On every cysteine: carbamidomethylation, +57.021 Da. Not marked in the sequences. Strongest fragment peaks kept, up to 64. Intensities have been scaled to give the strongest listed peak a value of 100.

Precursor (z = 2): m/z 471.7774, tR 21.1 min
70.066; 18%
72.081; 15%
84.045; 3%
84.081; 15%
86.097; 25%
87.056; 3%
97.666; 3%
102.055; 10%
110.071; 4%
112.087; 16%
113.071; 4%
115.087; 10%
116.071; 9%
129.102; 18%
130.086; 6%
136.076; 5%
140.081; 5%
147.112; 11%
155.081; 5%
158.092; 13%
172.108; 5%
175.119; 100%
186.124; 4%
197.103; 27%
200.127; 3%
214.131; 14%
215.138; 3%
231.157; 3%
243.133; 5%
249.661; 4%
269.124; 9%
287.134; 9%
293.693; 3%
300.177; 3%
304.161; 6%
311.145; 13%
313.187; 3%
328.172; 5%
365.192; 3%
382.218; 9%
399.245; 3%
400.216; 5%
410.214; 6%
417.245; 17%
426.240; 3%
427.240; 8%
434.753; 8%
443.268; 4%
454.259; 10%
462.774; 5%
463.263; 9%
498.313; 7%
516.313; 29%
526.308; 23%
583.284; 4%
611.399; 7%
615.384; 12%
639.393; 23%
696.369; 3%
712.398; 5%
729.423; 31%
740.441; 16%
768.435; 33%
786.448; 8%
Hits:
  GRNVVLER (99%)
Calculated monoisotopic mass: 941.5407 Da | Error: -0.4 ppm | Order not shown by the fragments: none
Assigned peaks: 72.081 -> immonium V; 84.045 -> immonium E-H2O; 86.097 -> immonium L/I; 87.056 -> immonium N; 102.055 -> immonium E; 112.087 -> immonium R-NH3; 158.092 -> y1-NH3; 175.119 -> y1; 197.103 -> b2-NH3; 214.131 -> b2; 215.138 -> int LE-CO; 243.133 -> int LE; 287.134 -> y2-NH3; 300.177 -> a3; 304.161 -> y2; 311.145 -> b3-NH3; 313.187 -> int NVV; 328.172 -> b3; 399.245 -> a4; 400.216 -> y3-NH3; 410.214 -> b4-NH3; 417.245 -> y3; 427.240 -> b4; 434.753 -> y7-NH3²⁺; 443.268 -> y7²⁺; 462.774 -> p-H2O²⁺; 463.263 -> p-NH3²⁺; 498.313 -> a5; 516.313 -> y4; 526.308 -> b5; 611.399 -> a6; 615.384 -> y5; 639.393 -> b6; 712.398 -> y6-NH3; 729.423 -> y6; 740.441 -> a7; 768.435 -> b7

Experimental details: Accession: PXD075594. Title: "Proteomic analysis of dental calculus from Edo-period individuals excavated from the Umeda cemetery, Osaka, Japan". The sample: organism: Homo sapiens; material: dental calculus (archaeological). The proteins underwent trypsin digestion. Acquired on Q Exactive Plus with HCD.